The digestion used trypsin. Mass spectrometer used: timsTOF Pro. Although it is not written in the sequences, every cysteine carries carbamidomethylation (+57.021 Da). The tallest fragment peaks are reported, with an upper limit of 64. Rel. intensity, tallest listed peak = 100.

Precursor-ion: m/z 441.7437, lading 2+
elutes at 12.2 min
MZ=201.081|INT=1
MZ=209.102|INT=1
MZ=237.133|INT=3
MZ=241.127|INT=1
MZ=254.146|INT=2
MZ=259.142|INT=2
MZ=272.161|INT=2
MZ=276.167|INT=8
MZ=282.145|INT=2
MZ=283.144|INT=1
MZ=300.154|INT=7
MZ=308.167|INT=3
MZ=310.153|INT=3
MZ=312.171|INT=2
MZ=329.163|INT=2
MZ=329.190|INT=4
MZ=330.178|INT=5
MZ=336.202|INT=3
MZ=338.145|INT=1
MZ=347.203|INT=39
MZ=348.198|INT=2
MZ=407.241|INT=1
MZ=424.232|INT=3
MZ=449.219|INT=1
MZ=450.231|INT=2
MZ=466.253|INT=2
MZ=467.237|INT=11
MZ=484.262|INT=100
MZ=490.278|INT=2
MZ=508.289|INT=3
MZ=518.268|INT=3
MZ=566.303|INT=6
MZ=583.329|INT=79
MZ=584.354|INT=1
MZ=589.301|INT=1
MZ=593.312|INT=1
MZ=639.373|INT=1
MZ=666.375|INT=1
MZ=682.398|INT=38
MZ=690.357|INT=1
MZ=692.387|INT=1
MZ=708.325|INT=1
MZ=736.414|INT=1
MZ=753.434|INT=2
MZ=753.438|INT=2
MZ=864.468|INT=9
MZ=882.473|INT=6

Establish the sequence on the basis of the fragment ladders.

From precursor m/z 441.7437 and charge 2+, the neutral mass comes to 881.473 Da.

y fragments, read from the C-terminus, starting with one water and one proton (19.018):
y2 276.167: +257.149 = possibly E + K, or R + T (order not shown)
y3 347.203: +71.036 = A
y4 484.262: +137.059 = H
y5 583.329: +99.067 = V
y6 682.398: +99.069 = V
y7 753.438: +71.040 = A
Delta (MH+ - last y): 129.04 = E

Partial sequence: EAVVHA<257.149>.

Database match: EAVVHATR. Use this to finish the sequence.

257.149 Da is TR, whose residues add up to 257.149.
Total: 881.472 Da calculated, 881.473 Da from the precursor.

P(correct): 99%
Fragment matches: 276.167 -> y2, 347.203 -> y3, 484.262 -> y4, 583.329 -> y5, 682.398 -> y6, 753.438 -> y7, 300.154 -> b3, 259.142 -> y2-NH3, 329.190 -> y3-H2O, 330.178 -> y3-NH3, 466.253 -> y4-H2O, 467.237 -> y4-NH3, 566.303 -> y5-NH3, 736.414 -> y7-NH3, 282.145 -> b3-H2O, 518.268 -> b5-H2O, 690.357 -> b7-H2O, 272.161 -> a3, 882.473 -> precursor, 209.102 -> internal-HA, 237.133 -> internal-VH, 310.153 -> internal-HAT, 336.202 -> internal-VVH, 407.241 -> internal-AVVH